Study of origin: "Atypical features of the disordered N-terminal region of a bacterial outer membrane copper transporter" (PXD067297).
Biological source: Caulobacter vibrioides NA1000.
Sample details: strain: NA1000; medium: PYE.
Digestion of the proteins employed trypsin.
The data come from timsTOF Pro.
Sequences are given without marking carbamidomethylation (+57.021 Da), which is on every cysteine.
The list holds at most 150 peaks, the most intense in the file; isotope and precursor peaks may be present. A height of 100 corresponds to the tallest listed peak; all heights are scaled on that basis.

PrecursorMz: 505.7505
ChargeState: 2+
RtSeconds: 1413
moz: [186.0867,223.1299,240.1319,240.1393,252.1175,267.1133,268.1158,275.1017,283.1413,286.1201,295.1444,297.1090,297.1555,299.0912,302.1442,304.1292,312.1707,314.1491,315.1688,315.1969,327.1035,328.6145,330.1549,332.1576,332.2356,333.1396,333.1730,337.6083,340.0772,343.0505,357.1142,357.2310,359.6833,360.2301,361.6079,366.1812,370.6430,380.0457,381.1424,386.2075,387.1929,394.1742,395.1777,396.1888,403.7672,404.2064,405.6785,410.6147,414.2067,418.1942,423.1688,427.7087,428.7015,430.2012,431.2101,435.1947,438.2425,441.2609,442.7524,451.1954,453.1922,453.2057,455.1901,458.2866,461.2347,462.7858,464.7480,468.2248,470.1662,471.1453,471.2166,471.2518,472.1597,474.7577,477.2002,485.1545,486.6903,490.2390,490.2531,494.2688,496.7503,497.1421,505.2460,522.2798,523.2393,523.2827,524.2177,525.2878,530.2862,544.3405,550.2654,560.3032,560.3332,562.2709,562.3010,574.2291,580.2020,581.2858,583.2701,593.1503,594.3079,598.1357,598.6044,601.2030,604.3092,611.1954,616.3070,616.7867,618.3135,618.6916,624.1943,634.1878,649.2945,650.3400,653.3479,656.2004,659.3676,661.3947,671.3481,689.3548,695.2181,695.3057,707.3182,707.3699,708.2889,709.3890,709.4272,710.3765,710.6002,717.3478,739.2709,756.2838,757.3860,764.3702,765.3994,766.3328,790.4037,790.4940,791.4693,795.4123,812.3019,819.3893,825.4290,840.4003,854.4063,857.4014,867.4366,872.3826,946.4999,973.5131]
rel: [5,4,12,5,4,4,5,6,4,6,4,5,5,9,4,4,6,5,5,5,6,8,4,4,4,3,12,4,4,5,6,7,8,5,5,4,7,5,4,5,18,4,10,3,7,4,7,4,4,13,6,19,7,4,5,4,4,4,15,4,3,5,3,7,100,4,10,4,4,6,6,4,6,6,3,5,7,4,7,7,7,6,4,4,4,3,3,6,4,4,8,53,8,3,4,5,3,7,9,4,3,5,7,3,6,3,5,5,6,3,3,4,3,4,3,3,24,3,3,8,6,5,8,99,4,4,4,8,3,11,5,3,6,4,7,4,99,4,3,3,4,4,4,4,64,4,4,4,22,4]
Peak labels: int(GAG) = 186.0867, b3-CH4SO = 240.1319, b3-H2O = 286.1201, b3 = 304.1292, y3-H2O = 315.1688, y3 = 333.1730, y4-H2O = 386.2075, y4-NH3 = 387.1929, y4 = 404.2064, y8^2 = 427.7087, b4 = 451.1954, y5 = 461.2347, precursor-H2O^2 = 496.7503, b5 = 550.2654, y6 = 560.3032, b8-CH4SO = 671.3481, y7-H2O = 689.3548, y7 = 707.3699, b8-H2O = 717.3478, y8-CH4SO = 790.4037, y8 = 854.4063
Peptide: GVM[+15.9949]FVGAGEK - firm, 99%
PTMs: oxidation on M3 | Elemental formula: C44H71N11O14S | Monoisotopic mass: 1009.4903 Da | Precursor mass error: -3.8 ppm | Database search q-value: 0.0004 | Protein: Large ribosomal subunit assembly factor BipA (bipA, A0A0H3C6J8) | Protein positions: 514-523 | Organism: Caulobacter vibrioides | Observed mass: 1009.486 Da | Order not fixed by the main ion series: G1-V2, G8-K10